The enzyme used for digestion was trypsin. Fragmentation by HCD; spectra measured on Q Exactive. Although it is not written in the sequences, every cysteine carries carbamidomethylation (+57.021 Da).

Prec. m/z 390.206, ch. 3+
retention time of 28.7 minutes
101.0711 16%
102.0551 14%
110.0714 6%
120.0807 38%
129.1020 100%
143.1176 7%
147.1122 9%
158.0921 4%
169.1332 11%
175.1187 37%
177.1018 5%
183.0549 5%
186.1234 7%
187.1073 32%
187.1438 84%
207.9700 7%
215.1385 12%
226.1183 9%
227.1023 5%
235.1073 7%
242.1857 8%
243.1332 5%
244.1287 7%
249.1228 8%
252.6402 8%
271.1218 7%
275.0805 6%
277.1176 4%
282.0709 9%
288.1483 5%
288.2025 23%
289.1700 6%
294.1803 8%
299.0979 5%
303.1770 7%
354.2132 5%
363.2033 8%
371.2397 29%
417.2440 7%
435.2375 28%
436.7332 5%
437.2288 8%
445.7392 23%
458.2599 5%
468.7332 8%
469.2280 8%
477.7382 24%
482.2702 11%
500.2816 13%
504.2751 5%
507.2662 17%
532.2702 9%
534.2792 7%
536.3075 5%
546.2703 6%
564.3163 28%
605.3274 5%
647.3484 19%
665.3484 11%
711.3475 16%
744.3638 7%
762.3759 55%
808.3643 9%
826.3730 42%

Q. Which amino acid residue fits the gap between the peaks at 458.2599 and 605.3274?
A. The observed gap, 147.0675, agrees with the residue mass of phenylalanine (F), 147.0684.

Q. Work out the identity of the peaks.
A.
* 175.1187 = y1 +R
* 288.2025 = y2 +I
* 435.2375 = y3 +M(+15.99)
* 711.3475 = y5 +FE
* 826.3730 = y6 +D
* 477.7382 = y7²⁺ +K
* 534.2792 = y8²⁺ +L
* 215.1385 = b2 +TL
* 458.2599 = b4 +KD
* 605.3274 = b5 +F
* 158.0921 = y1-NH3
* 371.2397 = y3-CH4SO
* 500.2816 = y4-CH4SO
* 546.2703 = y4-H2O
* 647.3484 = y5-CH4SO
* 762.3759 = y6-CH4SO
* 808.3643 = y6-H2O
* 445.7392 = y7-CH4SO²⁺
* 468.7332 = y7-H2O²⁺
* 469.2280 = y7-NH3²⁺
* 187.1438 = a2
* 102.0551 = E immonium
* 120.0807 = F immonium

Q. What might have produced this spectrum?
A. TLKDFEM(+15.99)IR, 99%

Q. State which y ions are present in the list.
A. y1, y2, y3, y5, y6, y7 and y8.

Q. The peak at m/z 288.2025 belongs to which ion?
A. That's y2 at m/z 288.2025, in other words the last 2 residues (IR), charge 1+.

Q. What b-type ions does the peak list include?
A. b2, b4 and b5.

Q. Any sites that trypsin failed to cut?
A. The peptide has 1, after K3.